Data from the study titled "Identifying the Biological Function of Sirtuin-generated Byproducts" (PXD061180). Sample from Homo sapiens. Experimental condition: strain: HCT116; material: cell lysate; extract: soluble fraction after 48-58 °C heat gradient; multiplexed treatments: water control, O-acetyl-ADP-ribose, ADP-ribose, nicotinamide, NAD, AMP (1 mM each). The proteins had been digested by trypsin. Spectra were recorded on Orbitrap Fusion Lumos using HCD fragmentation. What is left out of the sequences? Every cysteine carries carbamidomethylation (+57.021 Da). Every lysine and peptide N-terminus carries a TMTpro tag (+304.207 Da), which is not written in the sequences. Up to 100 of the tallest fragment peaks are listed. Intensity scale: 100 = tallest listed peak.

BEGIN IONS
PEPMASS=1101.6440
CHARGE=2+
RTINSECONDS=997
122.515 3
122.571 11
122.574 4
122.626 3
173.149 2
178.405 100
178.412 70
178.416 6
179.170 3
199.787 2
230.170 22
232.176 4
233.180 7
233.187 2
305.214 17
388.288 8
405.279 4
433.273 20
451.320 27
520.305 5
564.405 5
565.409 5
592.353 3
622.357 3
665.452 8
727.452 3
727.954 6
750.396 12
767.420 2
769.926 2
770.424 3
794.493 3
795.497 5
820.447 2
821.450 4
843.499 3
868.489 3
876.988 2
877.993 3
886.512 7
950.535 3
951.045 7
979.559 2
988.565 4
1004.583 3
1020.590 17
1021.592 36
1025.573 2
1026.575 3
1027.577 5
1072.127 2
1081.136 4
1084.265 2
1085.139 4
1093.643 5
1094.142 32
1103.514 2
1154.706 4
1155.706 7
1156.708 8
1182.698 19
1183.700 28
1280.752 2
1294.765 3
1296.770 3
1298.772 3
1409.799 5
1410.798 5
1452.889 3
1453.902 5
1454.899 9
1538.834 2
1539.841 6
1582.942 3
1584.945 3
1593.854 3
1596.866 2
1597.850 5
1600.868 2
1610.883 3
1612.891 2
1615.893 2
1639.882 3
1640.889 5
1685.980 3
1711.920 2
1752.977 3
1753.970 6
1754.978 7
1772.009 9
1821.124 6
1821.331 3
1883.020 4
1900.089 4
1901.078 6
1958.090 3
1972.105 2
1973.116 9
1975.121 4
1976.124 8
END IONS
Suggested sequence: QSTEKPEETLK
Posterior probability: 99%
PTMs: only the fixed ones; Elemental formula: C78[13C]21H167N17[15N]6O31; Monoisotopic mass: 2201.2725 Da; Protein match: A-kinase anchor protein 12 (AKAP12, Q02952); Taxon: Homo sapiens; Measured neutral mass: 2201.273 Da
Fragment assignments:
305.214  cleaved tag
405.279  a1
433.273  b1
451.320  y1
520.305  b2
564.405  y2
665.452  y3
750.396  b4
794.493  y4
1020.590  y6
1154.706  a5
1182.698  b5
1452.889  y7
1752.977  y10-NH3